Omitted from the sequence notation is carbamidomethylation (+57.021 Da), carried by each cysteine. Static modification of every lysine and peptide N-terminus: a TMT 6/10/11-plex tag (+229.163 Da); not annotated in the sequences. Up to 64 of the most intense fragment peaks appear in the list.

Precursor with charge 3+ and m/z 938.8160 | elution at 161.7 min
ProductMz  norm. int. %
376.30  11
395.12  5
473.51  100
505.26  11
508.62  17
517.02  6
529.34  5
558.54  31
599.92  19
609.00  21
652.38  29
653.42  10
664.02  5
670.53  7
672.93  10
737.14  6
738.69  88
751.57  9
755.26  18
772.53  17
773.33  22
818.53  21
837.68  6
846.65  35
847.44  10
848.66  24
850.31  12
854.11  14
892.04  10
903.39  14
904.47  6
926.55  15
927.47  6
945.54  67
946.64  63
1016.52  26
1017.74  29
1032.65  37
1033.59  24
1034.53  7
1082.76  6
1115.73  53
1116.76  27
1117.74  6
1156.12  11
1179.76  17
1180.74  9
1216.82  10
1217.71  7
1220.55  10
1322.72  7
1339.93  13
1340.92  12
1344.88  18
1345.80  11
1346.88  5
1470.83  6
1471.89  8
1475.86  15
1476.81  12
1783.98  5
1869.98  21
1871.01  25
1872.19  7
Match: IDAGADMIVTQMCFSPPVFEK
Probability: 0.99
Formula: C120[13C]8H202N26[15N]2O36S3 | Monoisotopic mass: 2813.4208 Da | Precursor error: +1.9 ppm | Bond coverage: 16 of 20 | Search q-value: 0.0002 | Species: Paratrimastix pyriformis | Order not shown by the fragments: I1-A3, G4-D6
Assigned peaks: 376.30 [y1] | 473.51 [y6++] | 505.26 [y2] | 517.02 [y7++] | 529.34 [b3] | 558.54 [b9++ or a4] | 599.92 [b10-H2O++] | 609.00 [b10++] | 652.38 [y3] | 653.42 [y3 13C] | 664.02 [b11-H2O++] | 670.53 [y9++] | 672.93 [b11++] | 738.69 [b12++] | 751.57 [y4] | 772.53 [b6] | 818.53 [b13++] | 848.66 [y5] | 850.31 [y12++] | 892.04 [b14++] | 903.39 [b7] | 904.47 [b7 13C] | 926.55 [b15-H2O++] | 945.54 [y6] | 1016.52 [b8] | 1032.65 [y7] | 1033.59 [y7 13C] | 1115.73 [b9] | 1116.76 [b9 13C] | 1179.76 [y8] | 1180.74 [y8 13C] | 1216.82 [b10] | 1217.71 [b10 13C] | 1220.55 [b20++] | 1322.72 [y9-NH3] | 1339.93 [y9] | 1340.92 [y9 13C] | 1344.88 [b11] | 1345.80 [b11 13C] | 1470.83 [y10] | 1475.86 [b12] | 1476.81 [b12 13C] | 1869.98 [b15] | 1871.01 [b15 13C]

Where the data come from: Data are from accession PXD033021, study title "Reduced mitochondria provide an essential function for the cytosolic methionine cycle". Species of origin: Paratrimastix pyriformis. Digestion of the proteins employed trypsin. Measured on Orbitrap Fusion (CID). Fragment masses are of low resolution, good to about 0.5 m/z.